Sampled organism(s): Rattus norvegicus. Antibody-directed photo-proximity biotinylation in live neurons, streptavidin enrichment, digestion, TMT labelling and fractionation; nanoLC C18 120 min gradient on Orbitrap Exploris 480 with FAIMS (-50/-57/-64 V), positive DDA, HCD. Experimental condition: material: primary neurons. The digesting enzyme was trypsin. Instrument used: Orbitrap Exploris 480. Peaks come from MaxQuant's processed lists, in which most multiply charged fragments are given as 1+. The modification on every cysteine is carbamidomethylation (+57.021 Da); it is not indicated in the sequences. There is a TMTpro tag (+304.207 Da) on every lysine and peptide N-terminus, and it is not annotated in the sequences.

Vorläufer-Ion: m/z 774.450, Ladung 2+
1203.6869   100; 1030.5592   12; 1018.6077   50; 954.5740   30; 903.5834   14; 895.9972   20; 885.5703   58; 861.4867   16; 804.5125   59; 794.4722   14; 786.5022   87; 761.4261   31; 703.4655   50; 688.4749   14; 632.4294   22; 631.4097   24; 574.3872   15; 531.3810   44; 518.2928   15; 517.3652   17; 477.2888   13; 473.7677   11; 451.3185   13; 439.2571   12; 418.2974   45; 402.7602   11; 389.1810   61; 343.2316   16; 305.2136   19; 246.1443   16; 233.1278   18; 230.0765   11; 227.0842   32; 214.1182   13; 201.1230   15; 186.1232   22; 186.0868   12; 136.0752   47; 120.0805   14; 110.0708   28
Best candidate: ILTATVDNANVL
ID confidence: very high
Matched intensity: 55%; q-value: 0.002; Protein: Keratin, type I cytoskeletal 14 (KRT14, P02533); Peptide ends: one end was not made by the enzyme; Order not shown by the fragments: N8-A9, N10-L12
Labelled peaks:
ion	m/z
NA internal	186.0868
NV-28 internal	186.1232
TV internal	201.1230
NV internal	214.1182
DN internal	230.0765
tag ion	305.2136
b1	418.2974
b2	531.3810
b3	632.4294
b4	703.4655
b5-18	786.5022
b5	804.5125
b6-18	885.5703
b6	903.5834
b7	1018.6077
b9	1203.6869